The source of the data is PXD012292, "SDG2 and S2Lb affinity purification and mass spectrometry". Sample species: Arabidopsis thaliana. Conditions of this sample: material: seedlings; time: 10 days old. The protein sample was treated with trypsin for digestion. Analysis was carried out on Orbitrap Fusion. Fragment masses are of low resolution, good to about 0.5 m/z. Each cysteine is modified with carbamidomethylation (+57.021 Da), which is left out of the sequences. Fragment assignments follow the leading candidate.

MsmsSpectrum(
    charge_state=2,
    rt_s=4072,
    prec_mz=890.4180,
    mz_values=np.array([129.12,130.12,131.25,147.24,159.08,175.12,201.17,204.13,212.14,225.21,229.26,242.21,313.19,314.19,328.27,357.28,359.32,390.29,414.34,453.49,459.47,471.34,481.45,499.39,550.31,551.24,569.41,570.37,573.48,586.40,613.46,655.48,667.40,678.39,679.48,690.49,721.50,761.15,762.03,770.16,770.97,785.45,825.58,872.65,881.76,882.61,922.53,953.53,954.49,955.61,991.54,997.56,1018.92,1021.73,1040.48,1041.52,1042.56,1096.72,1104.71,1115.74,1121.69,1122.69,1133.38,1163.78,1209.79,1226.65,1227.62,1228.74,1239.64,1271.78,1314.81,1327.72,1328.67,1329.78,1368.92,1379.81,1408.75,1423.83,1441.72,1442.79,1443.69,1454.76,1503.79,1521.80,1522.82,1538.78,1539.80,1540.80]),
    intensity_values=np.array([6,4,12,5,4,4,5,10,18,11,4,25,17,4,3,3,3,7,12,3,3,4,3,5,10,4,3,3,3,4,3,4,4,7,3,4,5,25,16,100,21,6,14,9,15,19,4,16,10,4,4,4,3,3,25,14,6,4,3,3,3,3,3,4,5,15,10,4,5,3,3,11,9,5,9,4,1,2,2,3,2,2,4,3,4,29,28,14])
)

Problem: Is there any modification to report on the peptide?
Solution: No modification to report.

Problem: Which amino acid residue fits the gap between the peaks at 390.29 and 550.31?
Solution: The match is cysteine (C) with carbamidomethylation: gap 160.02, residue mass 160.03.

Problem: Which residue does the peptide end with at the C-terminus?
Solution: K = lysine.

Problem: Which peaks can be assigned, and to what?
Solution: y1-H2O 129.12, y1 147.24, imm(W) 159.08, y2 204.13, b2-NH3 225.21, b2 242.21, y3 390.29, y4 550.31, y4 isotope 551.24, y5 678.39, y5 isotope 679.48, y12++ 721.50, y13-H2O++ 761.15, y13++ 770.16, y6 825.58, p-H2O++ 881.76, y8 953.53, y8 isotope 954.49, y9 1040.48, y9 isotope 1041.52, y10 1226.65, y10 isotope 1227.62, y11 1327.72, y11 isotope 1328.67, y12 1441.72, y12 isotope 1442.79, y13-NH3 1521.80, y13 1538.78, y13 isotope 1539.80

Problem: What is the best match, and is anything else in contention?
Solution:
- IQPNTWSGAFQCWGK [near certain, 99%]

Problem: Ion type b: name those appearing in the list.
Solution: b2.